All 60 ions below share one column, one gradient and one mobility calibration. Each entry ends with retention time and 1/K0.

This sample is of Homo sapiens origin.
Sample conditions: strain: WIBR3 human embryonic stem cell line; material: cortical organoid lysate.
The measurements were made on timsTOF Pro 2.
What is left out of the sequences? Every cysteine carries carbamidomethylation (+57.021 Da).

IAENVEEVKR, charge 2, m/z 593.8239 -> 1/K0 0.891, RT 13.0 min
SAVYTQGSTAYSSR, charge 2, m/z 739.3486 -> 1/K0 0.951, RT 18.4 min
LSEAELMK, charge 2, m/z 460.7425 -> 1/K0 0.795, RT 28.6 min
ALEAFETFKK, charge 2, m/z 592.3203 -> 1/K0 0.884, RT 35.3 min
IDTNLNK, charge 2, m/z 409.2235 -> 1/K0 0.714, RT 11.3 min
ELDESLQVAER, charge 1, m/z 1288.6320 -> 1/K0 1.512, RT 35.8 min
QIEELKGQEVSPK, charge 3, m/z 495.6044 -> 1/K0 0.813, RT 19.6 min
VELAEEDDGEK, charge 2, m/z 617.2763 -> 1/K0 0.893, RT 16.9 min
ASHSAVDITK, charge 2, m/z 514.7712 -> 1/K0 0.824, RT 7.2 min
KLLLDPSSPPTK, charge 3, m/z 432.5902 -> 1/K0 0.696, RT 32.2 min
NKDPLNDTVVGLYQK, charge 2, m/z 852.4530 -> 1/K0 1.006, RT 46.0 min
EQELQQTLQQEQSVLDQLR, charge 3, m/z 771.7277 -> 1/K0 0.944, RT 71.1 min
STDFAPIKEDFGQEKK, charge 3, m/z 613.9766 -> 1/K0 0.851, RT 34.5 min
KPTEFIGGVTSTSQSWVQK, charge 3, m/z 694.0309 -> 1/K0 0.855, RT 48.2 min
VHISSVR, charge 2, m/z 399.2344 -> 1/K0 0.737, RT 7.1 min
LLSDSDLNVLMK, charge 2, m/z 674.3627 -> 1/K0 0.934, RT 61.1 min
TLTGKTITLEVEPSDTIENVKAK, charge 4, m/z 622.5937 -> 1/K0 0.882, RT 49.2 min
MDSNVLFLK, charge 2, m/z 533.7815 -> 1/K0 0.828, RT 52.3 min
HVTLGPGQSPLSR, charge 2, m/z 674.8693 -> 1/K0 0.933, RT 28.1 min
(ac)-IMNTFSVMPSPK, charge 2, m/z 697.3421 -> 1/K0 0.948, RT 24.6 min
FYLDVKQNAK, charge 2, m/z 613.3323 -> 1/K0 0.918, RT 27.2 min
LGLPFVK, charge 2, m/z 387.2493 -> 1/K0 0.715, RT 53.3 min
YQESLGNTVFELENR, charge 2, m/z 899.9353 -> 1/K0 1.072, RT 57.9 min
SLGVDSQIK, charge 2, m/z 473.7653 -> 1/K0 0.813, RT 22.8 min
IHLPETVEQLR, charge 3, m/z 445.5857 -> 1/K0 0.757, RT 44.7 min
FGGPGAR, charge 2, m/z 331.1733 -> 1/K0 0.655, RT 5.8 min
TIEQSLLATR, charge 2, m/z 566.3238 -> 1/K0 0.846, RT 41.0 min
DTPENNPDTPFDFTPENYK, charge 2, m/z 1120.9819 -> 1/K0 1.133, RT 60.1 min
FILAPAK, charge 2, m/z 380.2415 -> 1/K0 0.733, RT 32.1 min
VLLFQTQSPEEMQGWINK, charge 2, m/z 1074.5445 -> 1/K0 1.158, RT 70.6 min
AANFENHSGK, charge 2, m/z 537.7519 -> 1/K0 0.821, RT 1.0 min
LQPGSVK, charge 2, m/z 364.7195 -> 1/K0 0.693, RT 7.3 min
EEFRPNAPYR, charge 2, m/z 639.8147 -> 1/K0 0.884, RT 20.6 min
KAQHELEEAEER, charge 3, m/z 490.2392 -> 1/K0 0.742, RT 8.7 min
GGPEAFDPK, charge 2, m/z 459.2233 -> 1/K0 0.772, RT 17.6 min
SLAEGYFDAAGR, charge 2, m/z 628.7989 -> 1/K0 0.905, RT 42.5 min
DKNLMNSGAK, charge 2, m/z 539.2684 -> 1/K0 0.811, RT 5.4 min
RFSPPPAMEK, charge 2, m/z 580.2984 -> 1/K0 0.866, RT 18.2 min
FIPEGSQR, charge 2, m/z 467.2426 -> 1/K0 0.791, RT 12.7 min
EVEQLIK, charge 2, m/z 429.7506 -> 1/K0 0.754, RT 24.0 min
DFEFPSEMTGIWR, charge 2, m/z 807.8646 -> 1/K0 0.978, RT 80.3 min
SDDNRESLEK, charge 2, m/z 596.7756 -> 1/K0 0.851, RT 3.6 min
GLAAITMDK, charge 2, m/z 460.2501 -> 1/K0 0.769, RT 32.0 min
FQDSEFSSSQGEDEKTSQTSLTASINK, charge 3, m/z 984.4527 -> 1/K0 0.994, RT 41.3 min
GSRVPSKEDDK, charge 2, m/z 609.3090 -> 1/K0 0.890, RT 9.3 min
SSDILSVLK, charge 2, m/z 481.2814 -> 1/K0 0.792, RT 52.9 min
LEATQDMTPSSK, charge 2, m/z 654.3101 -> 1/K0 0.900, RT 19.0 min
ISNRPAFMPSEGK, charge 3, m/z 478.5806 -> 1/K0 0.763, RT 25.1 min
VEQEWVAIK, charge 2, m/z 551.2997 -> 1/K0 0.843, RT 39.0 min
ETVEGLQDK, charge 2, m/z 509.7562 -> 1/K0 0.806, RT 14.5 min
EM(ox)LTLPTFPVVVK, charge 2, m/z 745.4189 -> 1/K0 0.988, RT 73.1 min
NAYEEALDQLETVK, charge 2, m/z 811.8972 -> 1/K0 1.029, RT 61.9 min
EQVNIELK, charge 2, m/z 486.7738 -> 1/K0 0.816, RT 25.3 min
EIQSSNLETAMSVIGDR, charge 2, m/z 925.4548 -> 1/K0 1.092, RT 60.8 min
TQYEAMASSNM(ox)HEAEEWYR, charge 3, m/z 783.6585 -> 1/K0 0.880, RT 40.3 min
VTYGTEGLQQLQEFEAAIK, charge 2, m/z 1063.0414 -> 1/K0 1.162, RT 76.7 min
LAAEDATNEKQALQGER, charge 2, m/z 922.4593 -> 1/K0 1.024, RT 23.7 min
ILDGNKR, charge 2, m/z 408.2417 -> 1/K0 0.748, RT 0.1 min
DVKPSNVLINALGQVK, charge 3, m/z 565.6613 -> 1/K0 0.843, RT 62.0 min
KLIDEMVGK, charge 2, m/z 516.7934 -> 1/K0 0.829, RT 27.8 min